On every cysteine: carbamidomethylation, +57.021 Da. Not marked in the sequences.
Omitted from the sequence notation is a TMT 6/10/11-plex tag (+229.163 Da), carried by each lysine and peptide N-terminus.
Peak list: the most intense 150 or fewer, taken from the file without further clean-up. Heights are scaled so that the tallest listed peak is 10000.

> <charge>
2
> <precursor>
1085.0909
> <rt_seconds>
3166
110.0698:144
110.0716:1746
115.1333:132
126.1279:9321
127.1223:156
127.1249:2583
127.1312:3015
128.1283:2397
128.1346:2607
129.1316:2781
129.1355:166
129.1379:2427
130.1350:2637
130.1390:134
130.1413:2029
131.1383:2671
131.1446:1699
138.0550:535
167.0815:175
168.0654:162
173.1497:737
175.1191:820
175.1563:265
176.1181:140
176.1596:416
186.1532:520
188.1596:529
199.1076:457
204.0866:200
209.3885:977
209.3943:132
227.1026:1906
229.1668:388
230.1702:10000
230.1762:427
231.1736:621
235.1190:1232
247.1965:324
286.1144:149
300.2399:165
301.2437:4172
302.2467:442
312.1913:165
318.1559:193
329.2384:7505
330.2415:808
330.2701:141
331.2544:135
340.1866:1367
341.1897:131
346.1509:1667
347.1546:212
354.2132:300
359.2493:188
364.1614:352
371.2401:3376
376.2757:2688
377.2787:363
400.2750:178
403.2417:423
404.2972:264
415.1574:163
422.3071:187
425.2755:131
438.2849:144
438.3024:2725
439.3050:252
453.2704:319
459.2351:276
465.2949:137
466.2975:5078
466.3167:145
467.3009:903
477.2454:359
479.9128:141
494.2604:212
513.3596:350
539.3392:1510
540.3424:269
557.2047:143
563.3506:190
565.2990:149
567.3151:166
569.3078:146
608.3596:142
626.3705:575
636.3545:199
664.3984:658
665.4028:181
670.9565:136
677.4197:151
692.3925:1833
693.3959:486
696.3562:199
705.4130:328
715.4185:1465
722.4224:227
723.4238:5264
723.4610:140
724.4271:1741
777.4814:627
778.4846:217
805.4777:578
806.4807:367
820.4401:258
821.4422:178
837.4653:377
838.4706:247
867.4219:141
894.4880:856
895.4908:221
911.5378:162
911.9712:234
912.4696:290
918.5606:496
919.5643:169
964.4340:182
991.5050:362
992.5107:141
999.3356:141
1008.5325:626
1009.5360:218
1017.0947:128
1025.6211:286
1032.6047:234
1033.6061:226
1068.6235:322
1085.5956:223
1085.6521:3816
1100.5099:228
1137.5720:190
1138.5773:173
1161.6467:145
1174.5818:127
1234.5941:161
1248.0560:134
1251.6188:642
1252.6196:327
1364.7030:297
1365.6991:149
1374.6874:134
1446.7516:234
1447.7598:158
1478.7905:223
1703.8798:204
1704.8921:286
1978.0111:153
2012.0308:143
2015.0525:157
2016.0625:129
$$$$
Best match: VHPEIINENGNPSYK - near certain, 99%
Mods: only the fixed ones | Elemental formula: C91[13C]8H155N23[15N]2O29 | Theoretical neutral mass: 2168.1632 Da | Precursor mass error: +1.9 ppm | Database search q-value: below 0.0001 | Protein match: Thioredoxin domain-containing protein 12 (TXNDC12, O95881) | Residues: 124-138 | Precursor neutral mass: 2168.167 Da | Stretches of unproven order: none
Peak assignments: y1 (376.2757); y2 (539.3392); y3 (626.3705); y4 (723.4238); y5 (837.4653); y6 (894.4880); y7 (1008.5325); y8 (1137.5720); y9 (1251.6188); y10 (1364.7030); y13 (1703.8798); b1 (329.2384); b2 (466.2975); b3 (563.3506); b4 (692.3925); b5 (805.4777); b6 (918.5606); b7 (1032.6047); b8 (1161.6467); b11 (1446.7516); y1-NH3 (359.2493); y3-H2O (608.3596); y4-H2O (705.4130); y5-NH3 (820.4401); y7-NH3 (991.5050); y9-NH3 (1234.5941); y14-H2O^2 (911.9712); a1 (301.2437); a2 (438.3024); a4 (664.3984); a5 (777.4814); int PE-CO (199.1076); int PE (227.1026); int HP (235.1190); int NGN (286.1144); int PEI (340.1866); int HPE-H2O (346.1509); int HPE (364.1614); int NENG (415.1574); int PEII (453.2704); int HPEI (477.2454); int PEIIN (567.3151); int PEIINE (696.3562); Imm-H (110.0716); tag ion (230.1702); tag reporter (126.1279); tag reporter (127.1223); tag reporter (127.1249); tag reporter (127.1312); tag reporter (128.1283); tag reporter (128.1346); tag reporter (129.1316); tag reporter (129.1355); tag reporter (129.1379); tag reporter (130.1350); tag reporter (130.1390); tag reporter (130.1413); tag reporter (131.1383); tag reporter (131.1446); tag ion isotope (231.1736); a1 isotope (302.2467); b1 isotope (330.2415); int PEI isotope (341.1897); int HPE-H2O isotope (347.1546); y1 isotope (377.2787); a2 isotope (439.3050); b2 isotope (467.3009); y2 isotope (540.3424); a4 isotope (665.4028); b4 isotope (693.3959); y4 isotope (724.4271); a5 isotope (778.4846); b5 isotope (806.4807); y5-NH3 isotope (821.4422); y5 isotope (838.4706); y6 isotope (895.4908); y14-H2O^2 isotope (912.4696); b6 isotope (919.5643); y7-NH3 isotope (992.5107); y7 isotope (1009.5360); b7 isotope (1033.6061); y8 isotope (1138.5773); y9 isotope (1252.6196); y10 isotope (1365.6991); b11 isotope (1447.7598); y13 isotope (1704.8921)

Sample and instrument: Organism: Homo sapiens. Conditions of this sample: run type: fraction series; material: cells; fraction: 4. Proteins were cut into peptides with trypsin. Data were collected with HCD fragmentation on Q Exactive HF.